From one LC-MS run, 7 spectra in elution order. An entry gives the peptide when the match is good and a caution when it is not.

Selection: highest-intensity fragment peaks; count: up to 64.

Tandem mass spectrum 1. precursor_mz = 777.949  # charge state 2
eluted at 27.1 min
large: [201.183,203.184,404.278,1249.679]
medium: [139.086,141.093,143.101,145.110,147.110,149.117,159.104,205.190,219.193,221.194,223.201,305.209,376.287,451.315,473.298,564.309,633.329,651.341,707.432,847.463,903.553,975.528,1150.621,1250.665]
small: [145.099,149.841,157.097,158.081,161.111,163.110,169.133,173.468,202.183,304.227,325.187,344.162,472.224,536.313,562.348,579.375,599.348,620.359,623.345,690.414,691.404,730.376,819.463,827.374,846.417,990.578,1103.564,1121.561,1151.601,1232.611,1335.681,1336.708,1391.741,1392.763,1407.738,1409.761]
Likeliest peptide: [iTRAQ8plex]-VC[Carbamidomethyl]SPVQQK[iTRAQ8plex] via the M+1 peak, near certain, 99%
Annotated peaks:
404.278  b(1)
451.315  y(1)
305.209  whole tag
651.341  b(3)
564.309  b(2)
903.553  y(5)
847.463  b(5)
376.287  a(1)
633.329  b(3)-H2O
1150.621  y(7)
707.432  y(3)
975.528  b(6)
579.375  y(2)
990.578  y(6)
562.348  y(2)-NH3
690.414  y(3)-NH3
325.187  int. PVQ
623.345  a(3)
819.463  a(5)
536.313  a(2)
1103.564  b(7)
730.376  b(4)-H2O

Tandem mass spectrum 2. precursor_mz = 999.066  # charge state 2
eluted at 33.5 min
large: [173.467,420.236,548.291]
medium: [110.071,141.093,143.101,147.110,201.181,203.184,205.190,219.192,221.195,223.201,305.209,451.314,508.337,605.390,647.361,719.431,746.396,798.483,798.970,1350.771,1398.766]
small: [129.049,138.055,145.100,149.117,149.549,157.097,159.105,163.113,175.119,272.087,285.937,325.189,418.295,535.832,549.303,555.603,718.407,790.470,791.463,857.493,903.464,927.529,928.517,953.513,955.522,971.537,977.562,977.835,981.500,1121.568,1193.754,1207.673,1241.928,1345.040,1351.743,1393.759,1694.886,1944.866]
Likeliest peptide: [iTRAQ8plex]-N[Deamidated]QVPINVHANPGK[iTRAQ8plex], near certain, 99%
Annotated peaks:
420.236  b(1)
548.291  b(2)
647.361  b(3)
605.390  y(3)
451.314  y(1)
719.431  y(4)
1350.771  y(10)
110.071  H immonium
508.337  y(2)
305.209  whole tag
927.529  y(6)
953.513  b(6)-H2O
1207.673  b(8)
790.470  y(5)
971.537  b(6)
857.493  b(5)

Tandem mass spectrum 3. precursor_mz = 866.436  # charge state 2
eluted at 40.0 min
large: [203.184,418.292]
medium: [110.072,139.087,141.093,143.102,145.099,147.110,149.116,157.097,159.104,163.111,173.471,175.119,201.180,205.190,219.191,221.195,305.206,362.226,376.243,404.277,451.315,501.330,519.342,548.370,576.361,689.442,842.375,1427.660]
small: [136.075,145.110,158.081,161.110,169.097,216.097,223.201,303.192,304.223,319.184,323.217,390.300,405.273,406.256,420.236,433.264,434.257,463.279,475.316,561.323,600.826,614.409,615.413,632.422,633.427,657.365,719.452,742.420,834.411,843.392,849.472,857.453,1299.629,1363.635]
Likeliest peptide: no peptide assigned

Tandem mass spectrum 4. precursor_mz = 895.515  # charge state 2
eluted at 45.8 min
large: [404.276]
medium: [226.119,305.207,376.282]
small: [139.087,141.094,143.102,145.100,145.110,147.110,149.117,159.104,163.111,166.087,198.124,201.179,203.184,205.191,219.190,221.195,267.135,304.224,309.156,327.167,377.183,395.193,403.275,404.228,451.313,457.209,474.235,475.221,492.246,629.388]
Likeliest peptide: [iTRAQ8plex]-TNNFNVETLK[iTRAQ8plex] via the M+2 peak, toss-up, 40%
Annotated peaks:
451.313  y(1)

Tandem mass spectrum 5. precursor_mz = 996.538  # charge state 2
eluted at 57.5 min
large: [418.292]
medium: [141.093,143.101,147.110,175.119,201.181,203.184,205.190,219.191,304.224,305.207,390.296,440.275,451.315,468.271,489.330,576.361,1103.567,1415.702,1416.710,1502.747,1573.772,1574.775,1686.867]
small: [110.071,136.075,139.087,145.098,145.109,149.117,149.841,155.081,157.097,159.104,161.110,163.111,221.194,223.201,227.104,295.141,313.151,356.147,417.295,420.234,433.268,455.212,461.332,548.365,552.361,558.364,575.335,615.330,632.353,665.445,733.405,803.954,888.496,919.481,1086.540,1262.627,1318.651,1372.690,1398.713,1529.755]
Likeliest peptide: [iTRAQ8plex]-LASPGGTPSWTGPGFVR via the M+1 peak, near certain, 99%
Annotated peaks:
418.292  b(1)
489.330  b(2)
1416.710  y(14) iso1
1415.702  y(14)
576.361  b(3)
1574.775  y(16) iso1
1573.772  y(16)
175.119  y(1)
390.296  a(1)
1103.567  y(10)
1502.747  y(15)
548.365  a(3)
632.353  y(6)
558.364  b(3)-H2O
615.330  y(6)-NH3
733.405  y(7)
461.332  a(2)
575.335  y(5)
888.496  b(7)
313.151  int. ASPG
1318.651  y(13)
155.081  int. PG
919.481  y(8)
1086.540  y(10)-NH3
1398.713  b(12)-H2O

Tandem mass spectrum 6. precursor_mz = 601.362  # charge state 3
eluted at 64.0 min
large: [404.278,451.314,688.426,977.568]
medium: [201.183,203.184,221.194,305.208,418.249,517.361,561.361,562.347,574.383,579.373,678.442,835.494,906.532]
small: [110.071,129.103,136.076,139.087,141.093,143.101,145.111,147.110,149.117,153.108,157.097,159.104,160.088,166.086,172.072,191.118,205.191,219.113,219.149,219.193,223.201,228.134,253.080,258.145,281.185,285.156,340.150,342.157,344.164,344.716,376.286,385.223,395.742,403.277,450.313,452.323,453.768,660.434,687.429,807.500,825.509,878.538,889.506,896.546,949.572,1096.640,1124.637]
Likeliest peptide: [iTRAQ8plex]-VLGNFAAFVQK[iTRAQ8plex], near certain, 99%
Annotated peaks:
688.426  b(4)
451.314  y(1)
404.278  b(1)
977.568  b(7)
562.347  y(2)-NH3
835.494  b(5)
906.532  b(6)
579.373  y(2)
517.361  b(2)
678.442  y(3)
574.383  b(3)
561.361  y(2)-H2O
807.500  y(4)-H2O
825.509  y(4)
1124.637  b(8)
219.113  int. FA
191.118  int. FA-CO
896.546  y(5)
376.286  a(1)
285.156  int. LGN
949.572  a(7)
660.434  y(3)-H2O
889.506  b(6)-NH3
878.538  a(6)
172.072  int. GN
228.134  int. VQ
1096.640  a(8)

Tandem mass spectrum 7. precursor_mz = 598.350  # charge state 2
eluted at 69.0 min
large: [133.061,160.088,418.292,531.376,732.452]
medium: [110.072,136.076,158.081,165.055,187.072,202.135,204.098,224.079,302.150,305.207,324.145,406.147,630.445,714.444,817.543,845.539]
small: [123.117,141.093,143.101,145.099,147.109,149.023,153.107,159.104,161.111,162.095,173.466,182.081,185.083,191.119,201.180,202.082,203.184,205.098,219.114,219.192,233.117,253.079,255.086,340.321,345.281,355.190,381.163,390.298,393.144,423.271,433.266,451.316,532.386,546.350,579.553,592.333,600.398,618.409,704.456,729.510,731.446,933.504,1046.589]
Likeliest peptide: [iTRAQ8plex]-LLSNLFAN, near certain, 99%
Annotated peaks:
732.452  b(4)
418.292  b(1)
531.376  b(2)
133.061  y(1)
845.539  b(5)
187.072  y(2)-NH3
204.098  y(2)
817.543  a(5)
714.444  b(4)-H2O
618.409  b(3)
600.398  b(3)-H2O
390.298  a(1)
704.456  a(4)

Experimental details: The biological source of the sample is Sus scrofa domesticus. Sample details: run type: fraction series; strain: Duroc x Landrace x Large White crossbred; material: longissimus dorsi skeletal muscle; multiplexed diets: control (1.31% lysine), lysine deficiency (0.83% lysine), lysine rescue, pooled reference; fraction: 14. Peptides were produced with trypsin as the protease. MS/MS on Orbitrap Fusion, fragmentation by HCD.